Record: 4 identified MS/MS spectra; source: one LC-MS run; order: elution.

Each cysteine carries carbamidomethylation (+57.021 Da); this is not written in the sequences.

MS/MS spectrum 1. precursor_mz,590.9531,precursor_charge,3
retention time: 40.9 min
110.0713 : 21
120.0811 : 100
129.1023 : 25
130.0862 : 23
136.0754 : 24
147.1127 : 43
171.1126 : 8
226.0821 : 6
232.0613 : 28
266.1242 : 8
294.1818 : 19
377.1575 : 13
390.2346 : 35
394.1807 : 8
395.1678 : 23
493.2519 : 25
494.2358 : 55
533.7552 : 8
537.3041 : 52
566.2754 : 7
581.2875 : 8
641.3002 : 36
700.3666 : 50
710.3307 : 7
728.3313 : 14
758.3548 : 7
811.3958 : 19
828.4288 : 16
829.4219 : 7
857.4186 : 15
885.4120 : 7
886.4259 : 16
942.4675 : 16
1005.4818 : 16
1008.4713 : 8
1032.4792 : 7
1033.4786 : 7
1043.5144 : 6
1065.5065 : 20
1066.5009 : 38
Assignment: HQQ(+0.98)VFSTNQYFSGVK (0.85); or HQ(+0.98)QVFSTNQYFSGVK (0.10)
Positional isomers that this scan does not fully resolve.
Intensity explained: 69%
Species: Homo sapiens
Fragment assignments for the leading candidate: {"H immonium": 110.0713, "F immonium": 120.0811, "y1-18": 129.1023, "y1-17": 130.0862, "Y immonium": 136.0754, "y1": 147.1127, "b2": 266.1242, "b3-18": 377.1575, "y4": 390.2346, "b3": 395.1678, "b4": 494.2358, "y5": 537.3041, "b5": 641.3002, "y6": 700.3666, "b6-18": 710.3307, "b6": 728.3313, "y7-17": 811.3958, "y7": 828.4288, "y8": 942.4675, "y9": 1043.5144}

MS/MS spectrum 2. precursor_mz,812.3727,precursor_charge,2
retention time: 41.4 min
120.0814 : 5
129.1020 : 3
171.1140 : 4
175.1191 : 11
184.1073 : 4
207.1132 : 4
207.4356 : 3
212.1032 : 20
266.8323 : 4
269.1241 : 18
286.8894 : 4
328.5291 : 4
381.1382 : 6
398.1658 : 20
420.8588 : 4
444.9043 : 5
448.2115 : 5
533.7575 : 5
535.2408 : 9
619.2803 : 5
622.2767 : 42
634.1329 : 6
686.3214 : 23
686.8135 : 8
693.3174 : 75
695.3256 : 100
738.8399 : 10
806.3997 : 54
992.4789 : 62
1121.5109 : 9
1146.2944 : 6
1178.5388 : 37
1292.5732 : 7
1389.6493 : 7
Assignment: FSPNGEWLASSSADR (0.99)
Intensity explained: 90%
Species: Homo sapiens
Fragment assignments: {"F immonium": 120.0814, "y1": 175.1191, "internal PN-28": 184.1073, "a2": 207.1132, "internal PN": 212.1032, "internal PNG": 269.1241, "internal PNGE": 398.1658, "y4": 448.2115, "y5": 535.2408, "y6": 622.2767, "y13-18^2": 686.3214, "y13-17^2": 686.8135, "y7": 693.3174, "y13^2": 695.3256, "y14^2": 738.8399, "y8": 806.3997, "y9": 992.4789, "y10": 1121.5109, "y11": 1178.5388, "y12": 1292.5732, "y13": 1389.6493}

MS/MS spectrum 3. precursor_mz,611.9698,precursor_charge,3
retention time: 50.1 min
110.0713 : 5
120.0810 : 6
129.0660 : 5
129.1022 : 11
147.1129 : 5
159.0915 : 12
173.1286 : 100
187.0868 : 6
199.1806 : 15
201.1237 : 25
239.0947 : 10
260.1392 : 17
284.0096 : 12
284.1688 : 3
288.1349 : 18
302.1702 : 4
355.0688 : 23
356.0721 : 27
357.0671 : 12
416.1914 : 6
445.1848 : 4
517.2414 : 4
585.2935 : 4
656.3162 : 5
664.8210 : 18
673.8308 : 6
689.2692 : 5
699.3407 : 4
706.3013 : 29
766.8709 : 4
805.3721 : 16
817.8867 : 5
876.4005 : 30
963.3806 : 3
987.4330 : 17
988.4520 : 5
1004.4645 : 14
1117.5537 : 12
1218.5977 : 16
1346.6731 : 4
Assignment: SITWQTLQAVN(+0.98)FCHK (0.99)
Intensity explained: 74%
Species: Homo sapiens
Fragment assignments: {"H immonium": 110.0713, "F immonium": 120.0810, "y1-18": 129.1022, "y1": 147.1129, "W immonium": 159.0915, "a2": 173.1286, "b2": 201.1237, "internal TW-28": 260.1392, "y2": 284.1688, "internal TW": 288.1349, "b3": 302.1702, "internal TWQ": 416.1914, "internal TWQT": 517.2414, "y11-18^2": 664.8210, "y11^2": 673.8308, "y5-17": 689.2692, "b6-18": 699.3407, "y5": 706.3013, "y12^2": 766.8709, "y6": 805.3721, "y7": 876.4005, "y8-17": 987.4330, "y8": 1004.4645, "y9": 1117.5537, "y10": 1218.5977, "y11": 1346.6731}

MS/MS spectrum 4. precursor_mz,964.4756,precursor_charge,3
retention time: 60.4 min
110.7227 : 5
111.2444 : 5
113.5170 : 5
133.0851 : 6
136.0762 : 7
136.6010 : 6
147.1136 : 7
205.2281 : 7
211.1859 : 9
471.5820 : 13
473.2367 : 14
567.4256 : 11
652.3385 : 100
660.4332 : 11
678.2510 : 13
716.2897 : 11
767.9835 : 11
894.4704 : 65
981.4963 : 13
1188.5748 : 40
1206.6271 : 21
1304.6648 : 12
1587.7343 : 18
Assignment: VSGDYGHPVYIVQDGPPQSPPNIYYK as its M+1 isotope (0.90)
Intensity explained: 72%
Species: Homo sapiens
Fragment assignments: {"Y immonium": 136.0762, "y1": 147.1136, "y3": 473.2367, "y11^2": 652.3385, "b7": 716.2897, "y7": 894.4704, "y8": 981.4963, "b11": 1188.5748, "y10": 1206.6271, "b15": 1587.7343}

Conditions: Material from Homo sapiens was analysed. Cleavage enzyme: trypsin. Fragmented using HCD.